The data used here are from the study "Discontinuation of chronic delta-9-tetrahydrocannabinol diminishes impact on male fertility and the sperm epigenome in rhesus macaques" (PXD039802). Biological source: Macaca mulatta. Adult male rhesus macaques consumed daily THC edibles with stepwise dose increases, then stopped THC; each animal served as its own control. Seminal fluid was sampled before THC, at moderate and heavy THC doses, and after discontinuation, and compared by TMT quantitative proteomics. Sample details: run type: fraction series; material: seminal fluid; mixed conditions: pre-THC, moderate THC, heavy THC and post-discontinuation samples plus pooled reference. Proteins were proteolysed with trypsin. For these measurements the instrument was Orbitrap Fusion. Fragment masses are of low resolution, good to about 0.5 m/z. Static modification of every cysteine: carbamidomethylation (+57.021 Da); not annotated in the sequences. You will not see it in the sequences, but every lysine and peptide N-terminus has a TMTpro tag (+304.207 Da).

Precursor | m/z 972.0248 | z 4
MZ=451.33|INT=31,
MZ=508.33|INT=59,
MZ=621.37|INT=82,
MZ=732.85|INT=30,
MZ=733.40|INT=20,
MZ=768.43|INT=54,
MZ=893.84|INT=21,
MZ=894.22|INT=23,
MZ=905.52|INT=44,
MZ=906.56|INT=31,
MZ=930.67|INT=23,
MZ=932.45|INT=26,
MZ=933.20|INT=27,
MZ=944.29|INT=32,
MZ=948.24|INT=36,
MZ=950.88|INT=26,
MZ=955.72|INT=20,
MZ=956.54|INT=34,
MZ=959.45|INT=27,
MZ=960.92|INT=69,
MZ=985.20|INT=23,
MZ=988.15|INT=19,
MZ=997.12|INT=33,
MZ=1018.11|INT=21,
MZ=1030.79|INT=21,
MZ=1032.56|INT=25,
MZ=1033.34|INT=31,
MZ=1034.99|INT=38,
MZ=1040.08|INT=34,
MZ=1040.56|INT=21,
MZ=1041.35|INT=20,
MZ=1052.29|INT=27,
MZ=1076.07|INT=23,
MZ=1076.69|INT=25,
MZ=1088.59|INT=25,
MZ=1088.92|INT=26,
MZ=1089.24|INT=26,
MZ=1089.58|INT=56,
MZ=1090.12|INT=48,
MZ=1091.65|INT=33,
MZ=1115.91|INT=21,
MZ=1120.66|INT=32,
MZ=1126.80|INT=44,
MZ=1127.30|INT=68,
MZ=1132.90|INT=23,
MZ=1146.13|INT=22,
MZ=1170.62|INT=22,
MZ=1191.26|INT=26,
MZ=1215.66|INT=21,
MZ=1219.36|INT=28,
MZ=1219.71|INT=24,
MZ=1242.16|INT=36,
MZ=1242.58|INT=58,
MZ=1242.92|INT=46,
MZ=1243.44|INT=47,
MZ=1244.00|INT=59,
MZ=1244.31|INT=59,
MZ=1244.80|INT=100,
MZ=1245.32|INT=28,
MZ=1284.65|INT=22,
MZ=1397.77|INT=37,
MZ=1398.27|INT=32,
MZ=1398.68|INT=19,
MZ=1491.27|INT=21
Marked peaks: 451.33 [y1], 508.33 [y2], 621.37 [y3], 768.43 [y4], 905.52 [y5], 1091.65 [y6], 893.84 [y17^3+], 733.40 [b4], 1032.56 [b7], 1219.71 [b17^2+], 1284.65 [b18^2+], 1397.77 [b20^2+], 1491.27 [b21^2+], 1040.08 [b22^3+], 1126.80 [b24^3+], 1146.13 [b16-H2O^2+], 906.56 [y5 M+1]
Candidate sequences:
  SLVESVLSSPNKESNEEEQVWHFLGK (confidence 99%)
Modifications: only the fixed ones; Monoisotopic mass: 3884.0778 Da; Error: -2.0 ppm; Explained intensity: 28%; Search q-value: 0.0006; Order not shown by the fragments: S1-E4, S5-L7, P10-E17, Q19-V20